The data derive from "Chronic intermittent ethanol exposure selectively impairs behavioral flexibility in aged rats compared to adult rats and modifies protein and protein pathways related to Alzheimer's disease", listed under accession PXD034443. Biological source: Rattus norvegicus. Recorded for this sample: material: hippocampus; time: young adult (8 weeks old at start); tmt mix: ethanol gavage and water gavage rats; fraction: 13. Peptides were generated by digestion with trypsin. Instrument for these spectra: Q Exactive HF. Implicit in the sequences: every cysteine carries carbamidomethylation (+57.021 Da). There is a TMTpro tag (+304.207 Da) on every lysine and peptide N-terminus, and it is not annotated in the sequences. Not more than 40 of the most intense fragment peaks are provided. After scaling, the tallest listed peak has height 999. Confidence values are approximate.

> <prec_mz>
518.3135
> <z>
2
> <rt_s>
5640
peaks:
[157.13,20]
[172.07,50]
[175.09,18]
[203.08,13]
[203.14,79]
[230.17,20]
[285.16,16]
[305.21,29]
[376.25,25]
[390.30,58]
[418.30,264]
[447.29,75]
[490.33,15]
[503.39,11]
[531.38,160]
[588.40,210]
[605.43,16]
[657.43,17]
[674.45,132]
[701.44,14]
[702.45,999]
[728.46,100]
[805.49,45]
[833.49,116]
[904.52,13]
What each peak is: int GN 172.07, int MA-CO 175.09, int MA 203.08, y2 203.14, int IGN 285.16, intact tag 305.21, a1 390.30, b1 418.30, a2 503.39, b2 531.38, b3 588.40, a4 674.45, b4 702.45, a5 805.49, b5 833.49, b6 904.52
Best hit: LIGNMAL - 90%
Modified residues: only the fixed ones
Molecular formula: C40[13C]7H83N9[15N]2O12S
Error: +0.5 ppm
Bonds covered: 6 of 6
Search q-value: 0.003
Precursor neutral mass: 1034.612 Da
Residues whose order the peaks leave open: none